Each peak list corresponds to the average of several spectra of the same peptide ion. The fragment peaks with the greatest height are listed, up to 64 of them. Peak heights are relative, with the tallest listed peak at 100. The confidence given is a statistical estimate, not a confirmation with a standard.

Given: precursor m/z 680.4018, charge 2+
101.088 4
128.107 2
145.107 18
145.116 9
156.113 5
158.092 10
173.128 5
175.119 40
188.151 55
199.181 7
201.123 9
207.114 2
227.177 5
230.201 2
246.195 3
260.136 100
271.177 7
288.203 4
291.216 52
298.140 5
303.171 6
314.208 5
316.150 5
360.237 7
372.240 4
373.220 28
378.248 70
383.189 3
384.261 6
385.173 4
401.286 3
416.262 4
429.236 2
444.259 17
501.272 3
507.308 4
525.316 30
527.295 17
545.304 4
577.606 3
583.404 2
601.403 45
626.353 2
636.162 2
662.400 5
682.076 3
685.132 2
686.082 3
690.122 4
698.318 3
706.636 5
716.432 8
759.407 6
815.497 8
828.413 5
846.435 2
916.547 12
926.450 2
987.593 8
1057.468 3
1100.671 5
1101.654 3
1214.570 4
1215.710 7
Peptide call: [+144.1021]-DLATVDSILLR [high, 99%]
Modifications: an iTRAQ 4-plex tag on the N-terminus
Chemical formula: C57[13C]3H106N15[15N]O19
Protein's organism: Arabidopsis thaliana
Residues whose order the peaks leave open: none
Fragment annotation: 145.107 = tag ion, 158.092 = y1-NH3, 173.128 = int TV-CO, 175.119 = y1, 199.181 = int IL-CO, 201.123 = int TV, 227.177 = int IL, 260.136 = b1, 271.177 = y2-NH3, 288.203 = y2, 298.140 = int TVD-H2O, 314.208 = int SIL, 316.150 = int TVD, 373.220 = b2, 384.261 = y3-NH3, 401.286 = y3, 416.262 = a3, 429.236 = int DSIL, 444.259 = b3, 527.295 = b4-H2O, 545.304 = b4, 601.403 = y5, 716.432 = y6, 759.407 = b6, 815.497 = y7, 828.413 = b7-H2O, 846.435 = b7, 916.547 = y8, 987.593 = y9, 1100.671 = y10

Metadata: Origin (species): Arabidopsis thaliana. Spectra were acquired by HCD fragmentation.